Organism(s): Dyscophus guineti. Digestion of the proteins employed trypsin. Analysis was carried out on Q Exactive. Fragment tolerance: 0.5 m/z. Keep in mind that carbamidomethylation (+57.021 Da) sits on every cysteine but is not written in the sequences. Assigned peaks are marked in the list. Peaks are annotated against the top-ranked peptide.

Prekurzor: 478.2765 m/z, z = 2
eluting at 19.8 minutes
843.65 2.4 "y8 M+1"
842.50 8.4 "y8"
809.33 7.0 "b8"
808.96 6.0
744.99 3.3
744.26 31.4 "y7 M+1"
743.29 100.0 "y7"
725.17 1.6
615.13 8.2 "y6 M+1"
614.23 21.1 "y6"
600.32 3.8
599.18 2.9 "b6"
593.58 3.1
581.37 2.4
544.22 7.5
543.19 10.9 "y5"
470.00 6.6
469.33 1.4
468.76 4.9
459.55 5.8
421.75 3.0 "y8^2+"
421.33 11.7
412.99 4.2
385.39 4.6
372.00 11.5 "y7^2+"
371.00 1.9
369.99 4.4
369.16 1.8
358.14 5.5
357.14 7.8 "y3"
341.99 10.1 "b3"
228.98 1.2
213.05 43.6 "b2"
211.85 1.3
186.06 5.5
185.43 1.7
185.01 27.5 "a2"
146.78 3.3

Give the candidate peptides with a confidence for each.
IVEAGEPLK, 99%

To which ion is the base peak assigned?
m/z 743.29 is y7: the last 7 residues (EAGEPLK), charge 1+.

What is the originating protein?
PRIT domain-containing protein (A0AAU7BBB6), residues 2250 to 2258.